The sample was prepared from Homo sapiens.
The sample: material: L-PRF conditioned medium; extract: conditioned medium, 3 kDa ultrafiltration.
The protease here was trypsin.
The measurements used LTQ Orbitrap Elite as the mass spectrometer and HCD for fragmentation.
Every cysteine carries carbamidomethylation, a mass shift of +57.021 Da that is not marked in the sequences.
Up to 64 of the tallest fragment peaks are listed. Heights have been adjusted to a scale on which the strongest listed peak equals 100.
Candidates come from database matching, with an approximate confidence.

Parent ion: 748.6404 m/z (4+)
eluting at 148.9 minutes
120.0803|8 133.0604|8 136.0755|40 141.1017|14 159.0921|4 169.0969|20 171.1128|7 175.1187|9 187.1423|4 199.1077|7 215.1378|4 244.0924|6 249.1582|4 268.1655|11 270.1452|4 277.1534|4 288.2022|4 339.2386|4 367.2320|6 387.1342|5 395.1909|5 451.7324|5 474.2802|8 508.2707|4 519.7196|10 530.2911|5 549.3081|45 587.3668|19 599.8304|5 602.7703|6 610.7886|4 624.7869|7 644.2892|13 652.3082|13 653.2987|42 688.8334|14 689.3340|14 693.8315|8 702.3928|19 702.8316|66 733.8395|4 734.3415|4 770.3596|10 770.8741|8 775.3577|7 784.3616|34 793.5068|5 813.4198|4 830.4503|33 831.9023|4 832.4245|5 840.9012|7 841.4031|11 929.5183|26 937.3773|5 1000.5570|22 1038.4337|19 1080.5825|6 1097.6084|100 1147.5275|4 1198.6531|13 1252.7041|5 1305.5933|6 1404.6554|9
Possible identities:
1) TPECPSHTQPLGVYLLTPAVQDLWLR	0.99
PTMs: only the fixed ones; Theoretical neutral mass: 2990.5324 Da; Explained intensity: 83%; Bond coverage: 17 of 25; Residues the ladder does not order: T1-P2, E3-Q9, P10-L11
Labelled peaks:
175.1187 y1
288.2022 y2
474.2802 y3
587.3668 y4
702.3928 y5
830.4503 y6
929.5183 y7
1000.5570 y8
1097.6084 y9
549.3081 y9++
1198.6531 y10
599.8304 y10++
199.1077 b2
1038.4337 b9
519.7196 b9++
624.7869 b11++
1305.5933 b12
653.2987 b12++
1404.6554 b13
702.8316 b13++
784.3616 b14++
840.9012 b15++
813.4198 y6-NH3
1080.5825 y9-NH3
644.2892 b12-H2O++
693.8315 b13-H2O++
775.3577 b14-H2O++
831.9023 b15-H2O++
171.1128 a2
141.1017 internal PA-CO
169.0969 internal PA
187.1423 internal LT-CO
215.1378 internal LT
244.0924 internal QD
249.1582 internal YL-CO
268.1655 internal PLG
270.1452 internal TPA
277.1534 internal YL
367.2320 internal PLGV
387.1342 internal PEC
136.0755 imm. Y
159.0921 imm. W
841.4031 b15++ iso1